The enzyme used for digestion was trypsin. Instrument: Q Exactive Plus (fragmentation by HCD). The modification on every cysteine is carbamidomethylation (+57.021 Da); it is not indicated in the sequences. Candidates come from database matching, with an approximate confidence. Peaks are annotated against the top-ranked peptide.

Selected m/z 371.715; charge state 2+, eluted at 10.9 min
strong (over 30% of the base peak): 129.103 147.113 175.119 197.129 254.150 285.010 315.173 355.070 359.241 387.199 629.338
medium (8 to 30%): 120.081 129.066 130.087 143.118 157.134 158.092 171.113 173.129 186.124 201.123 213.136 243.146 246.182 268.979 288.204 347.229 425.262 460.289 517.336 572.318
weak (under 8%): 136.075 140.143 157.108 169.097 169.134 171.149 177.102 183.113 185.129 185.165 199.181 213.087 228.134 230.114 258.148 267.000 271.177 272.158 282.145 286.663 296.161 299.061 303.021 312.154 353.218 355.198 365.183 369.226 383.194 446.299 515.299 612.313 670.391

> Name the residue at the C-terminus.
Residue: arginine (R).

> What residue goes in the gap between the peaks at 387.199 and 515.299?
Here the gap is 128.100, a match for lysine (K) with its residue mass of 128.095.

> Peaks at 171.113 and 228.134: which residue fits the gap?
The difference is 57.021, which corresponds to glycine (G), residue mass 57.021.

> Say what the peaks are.
175.119,y(1)
387.199,y(3)
515.299,y(4)
258.148,y(4) 2+
572.318,y(5)
286.663,y(5) 2+
629.338,y(6)
315.173,y(6) 2+
171.113,b(2)
228.134,b(3)
157.108,y(1)-H2O
158.092,y(1)-NH3
612.313,y(6)-NH3
143.118,a(2)
243.146,internal GGK

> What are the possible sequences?
IGGKPDR, probable, 95%

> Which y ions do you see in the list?
y1, y3, y4, y5 and y6.

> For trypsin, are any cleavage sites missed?
There are none.